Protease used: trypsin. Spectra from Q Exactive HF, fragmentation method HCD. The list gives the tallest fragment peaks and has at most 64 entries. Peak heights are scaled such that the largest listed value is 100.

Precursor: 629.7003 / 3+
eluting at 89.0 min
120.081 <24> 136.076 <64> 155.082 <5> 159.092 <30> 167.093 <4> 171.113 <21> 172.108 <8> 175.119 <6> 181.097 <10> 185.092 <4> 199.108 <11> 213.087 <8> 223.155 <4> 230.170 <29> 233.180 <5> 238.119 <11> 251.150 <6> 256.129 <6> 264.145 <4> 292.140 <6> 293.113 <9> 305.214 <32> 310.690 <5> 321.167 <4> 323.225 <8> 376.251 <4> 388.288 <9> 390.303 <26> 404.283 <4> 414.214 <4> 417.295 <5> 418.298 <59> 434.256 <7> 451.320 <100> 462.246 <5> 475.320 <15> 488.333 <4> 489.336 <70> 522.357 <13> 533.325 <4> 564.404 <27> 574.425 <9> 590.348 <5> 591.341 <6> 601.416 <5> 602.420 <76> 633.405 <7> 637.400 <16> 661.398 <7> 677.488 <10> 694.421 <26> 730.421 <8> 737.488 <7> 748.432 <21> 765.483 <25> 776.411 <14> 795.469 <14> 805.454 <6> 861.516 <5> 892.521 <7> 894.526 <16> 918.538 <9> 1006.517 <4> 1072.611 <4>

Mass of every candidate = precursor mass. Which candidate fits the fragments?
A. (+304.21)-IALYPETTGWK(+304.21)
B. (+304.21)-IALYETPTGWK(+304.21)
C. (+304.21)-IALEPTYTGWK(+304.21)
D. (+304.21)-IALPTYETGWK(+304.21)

Option B: (+304.21)-IALYETPTGWK(+304.21). b and y ions with a match: 8 for A, 10 for B, 7 for C and 7 for D.

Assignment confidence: 0.99
Peak assignments: 451.320 (y1+); 637.400 (y2+); 694.421 (y3+); 795.469 (y4+); 892.521 (y5+); 418.298 (b1+); 489.336 (b2+); 602.420 (b3+); 765.483 (b4+); 894.526 (b5+); 310.690 (y2-NH3++); 390.303 (a1+); 574.425 (a3+); 737.488 (a4+); 171.113 (int TP-CO); 181.097 (int TP-H2O); 199.108 (int TP); 238.119 (int PTG-H2O); 256.129 (int PTG); 293.113 (int YE); 136.076 (Y immonium); 159.092 (W immonium); 305.214 (tag ion)
Probably co-isolated: (+304.21)-LGWSIGPGHLIK(+304.21), charge 3, m/z 629.39; its peaks: 475.320 (b2+); 564.404 (y2+); 661.398 (b3+); 677.488 (y3+); 748.432 (b4+); 861.516 (b5+); 918.538 (b6+); 1072.611 (b8+)